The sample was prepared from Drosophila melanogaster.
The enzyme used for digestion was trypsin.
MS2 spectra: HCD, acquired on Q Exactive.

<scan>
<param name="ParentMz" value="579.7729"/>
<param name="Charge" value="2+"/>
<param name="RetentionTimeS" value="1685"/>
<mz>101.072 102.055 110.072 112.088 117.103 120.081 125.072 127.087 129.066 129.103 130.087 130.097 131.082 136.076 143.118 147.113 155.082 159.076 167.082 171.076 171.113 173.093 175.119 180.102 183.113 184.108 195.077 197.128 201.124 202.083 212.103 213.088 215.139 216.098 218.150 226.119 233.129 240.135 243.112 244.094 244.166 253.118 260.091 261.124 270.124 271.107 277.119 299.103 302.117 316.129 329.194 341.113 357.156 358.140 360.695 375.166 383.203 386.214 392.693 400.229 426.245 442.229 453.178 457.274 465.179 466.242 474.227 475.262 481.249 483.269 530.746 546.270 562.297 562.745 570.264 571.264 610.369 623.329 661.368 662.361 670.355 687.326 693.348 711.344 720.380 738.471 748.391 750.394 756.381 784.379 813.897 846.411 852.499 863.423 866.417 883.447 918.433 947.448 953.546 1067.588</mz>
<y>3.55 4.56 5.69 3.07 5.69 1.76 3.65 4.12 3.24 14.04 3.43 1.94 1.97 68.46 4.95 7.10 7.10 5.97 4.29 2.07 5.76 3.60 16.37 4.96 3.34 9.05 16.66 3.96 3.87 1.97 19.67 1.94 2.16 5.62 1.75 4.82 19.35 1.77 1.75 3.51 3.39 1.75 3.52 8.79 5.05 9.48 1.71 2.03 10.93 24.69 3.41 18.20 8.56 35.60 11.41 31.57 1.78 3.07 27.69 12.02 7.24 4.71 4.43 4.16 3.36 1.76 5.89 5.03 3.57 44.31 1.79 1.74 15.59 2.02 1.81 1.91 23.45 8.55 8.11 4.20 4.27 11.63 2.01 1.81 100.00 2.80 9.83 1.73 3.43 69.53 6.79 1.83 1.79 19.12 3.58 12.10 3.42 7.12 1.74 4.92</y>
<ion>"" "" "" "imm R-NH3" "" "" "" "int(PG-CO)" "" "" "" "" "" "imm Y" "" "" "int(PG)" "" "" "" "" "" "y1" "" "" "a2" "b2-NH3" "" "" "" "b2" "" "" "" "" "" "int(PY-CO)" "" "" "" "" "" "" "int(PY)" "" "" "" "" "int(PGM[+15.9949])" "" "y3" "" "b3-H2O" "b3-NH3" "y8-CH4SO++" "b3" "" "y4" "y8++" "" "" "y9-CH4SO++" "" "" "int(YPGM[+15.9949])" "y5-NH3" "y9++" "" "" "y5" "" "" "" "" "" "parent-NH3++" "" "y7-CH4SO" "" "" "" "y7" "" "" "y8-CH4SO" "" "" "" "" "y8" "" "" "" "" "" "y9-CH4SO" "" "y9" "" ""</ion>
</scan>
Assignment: NPYPGM[+15.9949]PGPGR, 0.99
Monoisotopic mass: 1157.5288 Da
Intensity explained: 61%
Bonds covered: 7 of 10
Protein match: IGF-II mRNA-binding protein, isoform L (Imp, M9NF14)
Residues: 129-139
Taxon: Drosophila melanogaster
Observed mass: 1157.531 Da
Residues the ladder does not order: N1-P2, G5-M6, P9-G10